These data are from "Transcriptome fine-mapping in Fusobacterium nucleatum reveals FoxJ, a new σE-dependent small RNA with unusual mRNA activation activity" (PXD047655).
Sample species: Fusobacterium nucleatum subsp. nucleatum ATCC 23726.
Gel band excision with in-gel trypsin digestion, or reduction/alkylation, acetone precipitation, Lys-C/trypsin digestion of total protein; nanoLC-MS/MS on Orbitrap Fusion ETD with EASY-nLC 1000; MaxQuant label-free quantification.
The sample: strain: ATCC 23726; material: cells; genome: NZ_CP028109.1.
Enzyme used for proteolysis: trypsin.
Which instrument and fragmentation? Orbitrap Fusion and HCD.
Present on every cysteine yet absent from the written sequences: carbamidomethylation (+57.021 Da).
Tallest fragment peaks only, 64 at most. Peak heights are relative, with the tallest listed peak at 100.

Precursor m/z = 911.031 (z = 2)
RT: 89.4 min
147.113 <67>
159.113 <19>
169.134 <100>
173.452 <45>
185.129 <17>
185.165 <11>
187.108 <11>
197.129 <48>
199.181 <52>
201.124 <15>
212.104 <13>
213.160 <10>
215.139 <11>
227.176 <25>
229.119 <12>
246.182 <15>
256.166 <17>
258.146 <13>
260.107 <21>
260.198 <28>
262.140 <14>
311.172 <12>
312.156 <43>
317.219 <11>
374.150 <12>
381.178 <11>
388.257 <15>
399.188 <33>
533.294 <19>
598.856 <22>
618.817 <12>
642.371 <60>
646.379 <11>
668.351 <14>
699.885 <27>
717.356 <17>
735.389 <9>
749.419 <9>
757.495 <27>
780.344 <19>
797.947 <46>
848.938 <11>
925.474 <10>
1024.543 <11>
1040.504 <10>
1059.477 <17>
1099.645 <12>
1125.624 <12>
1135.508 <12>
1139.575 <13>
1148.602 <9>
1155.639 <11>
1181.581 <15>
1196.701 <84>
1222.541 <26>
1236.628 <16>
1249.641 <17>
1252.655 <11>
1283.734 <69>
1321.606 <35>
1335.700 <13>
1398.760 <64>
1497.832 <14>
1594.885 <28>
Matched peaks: [(147.113, "y1"), (169.134, "internal PV-CO"), (185.165, "internal VL-CO"), (197.129, "internal PV"), (199.181, "a2"), (201.124, "internal ID-CO"), (212.104, "internal PN"), (213.160, "internal VL"), (227.176, "b2"), (229.119, "internal ID"), (260.198, "y2"), (312.156, "internal PVN[Deamidated]"), (399.188, "internal PVN[Deamidated]S"), (598.856, "y10^2"), (642.371, "y11^2"), (699.885, "y12^2"), (749.419, "y13^2"), (757.495, "y6"), (797.947, "y14^2"), (1099.645, "y9"), (1196.701, "y10"), (1283.734, "y11"), (1398.760, "y12"), (1497.832, "y13"), (1594.885, "y14")]
Top candidate: IIPVN[Deamidated]SPNIDRIEVLK
Certainty: very high, 99%
Modifications: deamidation on N5
Chemical formula: C82H141N21O25
Monoisotopic mass: 1820.0407 Da
Intensity explained: 61%
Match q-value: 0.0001
Protein's organism: Fusobacterium nucleatum